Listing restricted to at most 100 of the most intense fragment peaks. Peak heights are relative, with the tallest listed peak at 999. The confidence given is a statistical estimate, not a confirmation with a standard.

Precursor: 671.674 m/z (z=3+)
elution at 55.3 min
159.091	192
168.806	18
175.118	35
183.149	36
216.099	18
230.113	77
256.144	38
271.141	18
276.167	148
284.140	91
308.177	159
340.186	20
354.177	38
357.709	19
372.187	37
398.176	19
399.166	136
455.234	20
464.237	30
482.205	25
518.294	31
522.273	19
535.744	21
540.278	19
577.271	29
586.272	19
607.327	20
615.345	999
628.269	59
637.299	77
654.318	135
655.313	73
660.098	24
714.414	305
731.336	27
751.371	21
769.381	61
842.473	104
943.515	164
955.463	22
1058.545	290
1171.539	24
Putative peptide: EK(+114.04)SVNPWDTQVPLETR
Probability: 99%
Modified residues: a diglycine remnant of ubiquitin on K2
Molecular formula: C87H137N25O30
Share of listed intensity explained: 89%
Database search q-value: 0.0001
Precursor neutral mass: 2012.000 Da
Order not shown by the fragments: E1-K2, V4-P6, L13-E14
Peaks accounted for: {"175.12": "y1", "276.17": "y2", "518.29": "y4", "615.35": "y5", "308.18": "y5 2+", "714.41": "y6", "357.71": "y6 2+", "842.47": "y7", "943.52": "y8", "1058.55": "y9", "372.19": "b2", "230.11": "b3 2+", "769.38": "b6", "955.46": "b7", "535.74": "b8 2+", "1171.54": "b9", "586.27": "b9 2+", "354.18": "b2-H2O", "540.28": "b4-H2O", "654.32": "b5-H2O", "751.37": "b6-H2O", "577.27": "b9-H2O 2+", "256.14": "internal PW-CO", "284.14": "internal PW", "340.19": "internal PLE", "399.17": "internal PWD", "628.27": "internal PWDTQ", "159.09": "immonium W"}

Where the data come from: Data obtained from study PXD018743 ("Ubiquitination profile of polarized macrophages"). Sample species: Mus musculus. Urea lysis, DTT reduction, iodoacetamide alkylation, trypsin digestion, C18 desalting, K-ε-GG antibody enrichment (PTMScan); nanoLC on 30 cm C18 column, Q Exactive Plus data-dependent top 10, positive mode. The protease here was trypsin. The technique used to fragment the peptides was HCD.